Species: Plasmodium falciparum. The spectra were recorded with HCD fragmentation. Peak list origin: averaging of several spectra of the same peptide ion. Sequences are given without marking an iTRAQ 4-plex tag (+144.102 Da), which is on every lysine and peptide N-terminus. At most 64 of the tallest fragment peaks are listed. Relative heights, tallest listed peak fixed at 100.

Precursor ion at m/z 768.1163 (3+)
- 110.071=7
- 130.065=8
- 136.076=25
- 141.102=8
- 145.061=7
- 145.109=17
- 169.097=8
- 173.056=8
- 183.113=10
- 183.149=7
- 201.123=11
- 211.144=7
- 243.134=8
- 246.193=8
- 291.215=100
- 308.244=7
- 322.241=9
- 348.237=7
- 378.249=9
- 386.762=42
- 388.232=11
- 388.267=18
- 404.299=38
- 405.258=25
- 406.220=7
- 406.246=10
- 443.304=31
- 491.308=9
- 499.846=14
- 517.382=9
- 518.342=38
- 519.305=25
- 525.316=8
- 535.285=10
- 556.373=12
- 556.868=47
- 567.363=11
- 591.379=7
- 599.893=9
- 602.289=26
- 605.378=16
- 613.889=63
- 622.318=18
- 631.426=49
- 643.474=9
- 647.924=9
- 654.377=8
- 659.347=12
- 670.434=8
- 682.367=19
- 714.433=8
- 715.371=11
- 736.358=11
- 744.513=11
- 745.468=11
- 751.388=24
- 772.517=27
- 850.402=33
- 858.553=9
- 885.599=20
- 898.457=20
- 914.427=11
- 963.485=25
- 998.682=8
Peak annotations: 145.109 = intact tag | 243.134 = internal IE | 291.215 = y_1 | 322.241 = b_3++ | 378.249 = b_4-NH3++ | 386.762 = b_4++ | 388.232 = y_2-H2O | 406.246 = y_2 | 443.304 = b_5++ | 499.846 = b_6++ | 535.285 = y_3 | 556.868 = b_7++ | 605.378 = b_8-NH3++ | 613.889 = b_8++ | 622.318 = y_4 | 643.474 = b_3 | 670.434 = b_9++ | 736.358 = y_5 | 744.513 = a_4 | 772.517 = b_4 | 850.402 = y_6 | 885.599 = b_5 | 963.485 = y_7 | 998.682 = b_6
Top hit: KIIEILNNIINNSEDK, firm, 99%
Elemental formula: C93[13C]9H176N25[15N]3O31 | Calculated mass: 2301.3269 Da | Intensity explained: 50% | Order not shown by the fragments: K1-I3